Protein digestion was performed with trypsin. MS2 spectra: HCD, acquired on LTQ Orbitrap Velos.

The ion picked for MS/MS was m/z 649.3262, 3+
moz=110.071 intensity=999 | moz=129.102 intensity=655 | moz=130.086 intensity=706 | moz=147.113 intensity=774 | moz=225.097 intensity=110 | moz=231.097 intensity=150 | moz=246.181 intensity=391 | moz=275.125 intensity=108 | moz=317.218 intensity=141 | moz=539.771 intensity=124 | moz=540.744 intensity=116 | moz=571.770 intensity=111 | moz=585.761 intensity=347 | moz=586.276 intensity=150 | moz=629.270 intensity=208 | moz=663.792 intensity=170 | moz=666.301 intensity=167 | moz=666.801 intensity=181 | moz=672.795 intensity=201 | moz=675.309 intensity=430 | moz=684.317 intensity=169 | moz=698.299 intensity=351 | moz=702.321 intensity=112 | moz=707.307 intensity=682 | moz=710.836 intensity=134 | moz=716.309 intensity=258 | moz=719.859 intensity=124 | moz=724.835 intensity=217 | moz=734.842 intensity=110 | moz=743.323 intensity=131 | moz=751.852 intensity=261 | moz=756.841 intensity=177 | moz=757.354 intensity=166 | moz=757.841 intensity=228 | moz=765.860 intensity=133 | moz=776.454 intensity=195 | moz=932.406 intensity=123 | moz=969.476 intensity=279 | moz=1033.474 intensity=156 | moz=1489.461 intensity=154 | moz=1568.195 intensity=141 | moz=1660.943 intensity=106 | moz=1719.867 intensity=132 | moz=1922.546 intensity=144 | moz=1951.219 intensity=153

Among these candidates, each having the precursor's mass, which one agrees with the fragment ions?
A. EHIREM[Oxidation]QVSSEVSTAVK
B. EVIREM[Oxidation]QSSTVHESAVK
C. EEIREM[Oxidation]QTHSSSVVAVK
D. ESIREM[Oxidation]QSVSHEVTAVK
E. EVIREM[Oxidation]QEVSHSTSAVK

Final answer: C, EEIREM[Oxidation]QTHSSSVVAVK.

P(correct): 99%
Assigned peaks:
Imm-H: 110.071
y1-H2O: 129.102
y1-NH3: 130.086
y1: 147.113
HS internal: 225.097
a2: 231.097
y2: 246.181
y3: 317.218
b9++: 585.761
b10++: 629.270
b11-H2O++: 663.792
b11++: 672.795
b12-H2O++: 707.307
b12++: 716.309
b13-H2O++: 756.841
b13++: 765.860
y8: 776.454
b7: 932.406
b8: 1033.474